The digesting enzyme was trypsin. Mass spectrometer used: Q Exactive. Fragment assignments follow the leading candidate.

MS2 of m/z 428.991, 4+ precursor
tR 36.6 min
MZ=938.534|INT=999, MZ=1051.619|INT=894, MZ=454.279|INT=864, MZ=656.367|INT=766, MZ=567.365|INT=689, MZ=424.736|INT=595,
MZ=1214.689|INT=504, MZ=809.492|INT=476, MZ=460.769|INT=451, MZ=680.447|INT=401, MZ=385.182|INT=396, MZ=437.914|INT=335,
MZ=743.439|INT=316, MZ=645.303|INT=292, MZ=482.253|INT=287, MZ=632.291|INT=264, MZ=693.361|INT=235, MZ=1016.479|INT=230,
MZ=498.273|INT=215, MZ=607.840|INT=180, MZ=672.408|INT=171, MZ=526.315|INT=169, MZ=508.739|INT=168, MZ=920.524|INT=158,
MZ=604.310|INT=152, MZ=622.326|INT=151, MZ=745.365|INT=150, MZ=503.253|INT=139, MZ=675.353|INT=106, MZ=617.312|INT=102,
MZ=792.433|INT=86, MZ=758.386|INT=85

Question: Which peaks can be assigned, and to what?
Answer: 454.279: y4 | 567.365: y5 +I | 680.447: y6 +I | 809.492: y7 +E | 938.534: y8 +E | 1051.619: y9 +I | 526.315: y9++ | 1214.689: y10 +Y | 607.840: y10++ | 656.367: y11++ +P | 437.914: y11+++ | 920.524: y8-H2O | 460.769: y8-H2O++ | 385.182: b3-NH3 | 645.303: b5-NH3 | 758.386: b6-NH3 | 1016.479: b8-NH3 | 508.739: b8-NH3++ | 424.736: parent-NH3++++ | 503.253: internal PYIE | 632.291: internal PYIEE

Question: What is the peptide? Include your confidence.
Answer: WSKPYIEEIIHAVK, firm, 99%

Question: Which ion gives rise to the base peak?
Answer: That's y8 at m/z 938.534, in other words the last 8 residues (EEIIHAVK), charge 1+.